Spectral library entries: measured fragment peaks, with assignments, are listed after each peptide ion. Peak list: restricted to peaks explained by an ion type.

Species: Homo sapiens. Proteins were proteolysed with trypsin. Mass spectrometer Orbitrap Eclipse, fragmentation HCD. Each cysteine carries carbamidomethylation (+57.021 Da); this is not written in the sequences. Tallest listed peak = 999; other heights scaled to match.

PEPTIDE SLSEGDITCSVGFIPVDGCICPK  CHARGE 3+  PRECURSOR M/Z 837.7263
120.079	270	imm F
169.132	159	int(PV-CO)
173.127	127	a2
197.128	81	int(PV)
201.122	89	b2
217.081	94	int(SE)
244.165	63	y2
312.157	97	int(PVD)
387.187	41	int(LSEG)
404.196	111	y3
523.247	438	y9²⁺
529.211	56	int(PVDGC)
571.225	54	b6-H2O
677.307	52	y5
734.335	168	y6
785.354	42	b8-H2O
803.363	42	b8
849.364	423	y7
948.428	156	y8
1027.485	57	y9-H2O
1045.482	999	y9
1158.563	49	y10
1206.532	108	b12
1353.621	57	b13
1448.656	161	b14-H2O
Match probability: 99%